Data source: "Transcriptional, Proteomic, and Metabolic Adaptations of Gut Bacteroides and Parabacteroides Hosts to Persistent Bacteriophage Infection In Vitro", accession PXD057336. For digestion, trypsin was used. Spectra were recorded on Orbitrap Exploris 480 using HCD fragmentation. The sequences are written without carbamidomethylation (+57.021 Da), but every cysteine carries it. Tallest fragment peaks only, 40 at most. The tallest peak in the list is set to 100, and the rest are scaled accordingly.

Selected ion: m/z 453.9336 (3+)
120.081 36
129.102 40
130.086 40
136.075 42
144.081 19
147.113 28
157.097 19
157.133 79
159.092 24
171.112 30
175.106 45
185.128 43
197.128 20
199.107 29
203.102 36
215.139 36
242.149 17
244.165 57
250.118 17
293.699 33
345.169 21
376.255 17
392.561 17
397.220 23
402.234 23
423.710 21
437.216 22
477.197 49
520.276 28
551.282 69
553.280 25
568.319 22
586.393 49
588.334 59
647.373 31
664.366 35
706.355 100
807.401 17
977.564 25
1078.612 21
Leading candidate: LAPTYDLPLTKK (0.99)
Modifications: none; Calculated monoisotopic mass: 1358.7810 Da; Error: -1.5 ppm; Explained intensity: 40%; Bonds covered: 6 of 11; Neutral mass: 1358.779 Da
Assignments:
147.113 → y_1+
376.255 → y_3+
586.393 → y_5+
293.699 → y_5++
977.564 → y_8+
1078.612 → y_9+
588.334 → y_10++
392.561 → y_10+++
185.128 → b_2+
129.102 → y_1-H2O+
130.086 → y_1-NH3+
157.133 → a_2+
477.197 → PTYD internal
136.075 → immonium Y